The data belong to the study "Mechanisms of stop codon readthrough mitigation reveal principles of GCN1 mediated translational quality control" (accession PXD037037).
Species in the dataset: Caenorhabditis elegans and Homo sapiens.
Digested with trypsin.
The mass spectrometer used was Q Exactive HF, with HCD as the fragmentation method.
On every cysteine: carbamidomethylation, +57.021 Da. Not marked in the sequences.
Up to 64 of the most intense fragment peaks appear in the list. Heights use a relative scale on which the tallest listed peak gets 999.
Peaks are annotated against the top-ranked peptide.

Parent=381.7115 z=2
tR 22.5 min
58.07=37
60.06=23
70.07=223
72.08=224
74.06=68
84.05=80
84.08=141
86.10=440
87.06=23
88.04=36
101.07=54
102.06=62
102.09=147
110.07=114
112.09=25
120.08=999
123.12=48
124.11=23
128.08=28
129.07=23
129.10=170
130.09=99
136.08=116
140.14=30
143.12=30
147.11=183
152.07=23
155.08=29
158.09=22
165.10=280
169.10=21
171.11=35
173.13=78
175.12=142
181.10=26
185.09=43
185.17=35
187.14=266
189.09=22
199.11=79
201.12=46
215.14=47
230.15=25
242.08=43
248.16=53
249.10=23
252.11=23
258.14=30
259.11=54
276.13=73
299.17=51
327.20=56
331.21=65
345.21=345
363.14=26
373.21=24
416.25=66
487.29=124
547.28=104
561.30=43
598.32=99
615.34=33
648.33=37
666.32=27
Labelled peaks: 147.11 y1 +K, 248.16 y2 +T, 345.21 y3 +P, 416.25 y4 +A, 487.29 y5 +A, 615.34 y6 +Q, 276.13 b2 +FQ, 129.10 y1-H2O, 130.09 y1-NH3, 230.15 y2-H2O, 327.20 y3-H2O, 598.32 y6-NH3, 299.17 y6-H2O²⁺, 259.11 b2-NH3, 169.10 internal-AP, 171.11 internal-PT-CO, 181.10 internal-PT-H2O, 199.11 internal-PT, 70.07 P immonium, 74.06 T immonium, 84.05 Q-NH3 immonium, 84.08 K-NH3 immonium, 101.07 Q immonium, 120.08 F immonium
Plausible peptides:
  FQAAPTK (0.99)
Formula: C35H55N9O10; Precursor error: +1.6 ppm; Intensity explained: 52%; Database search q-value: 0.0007; Protein's organism: Caenorhabditis elegans; Order not fixed by the main ion series: none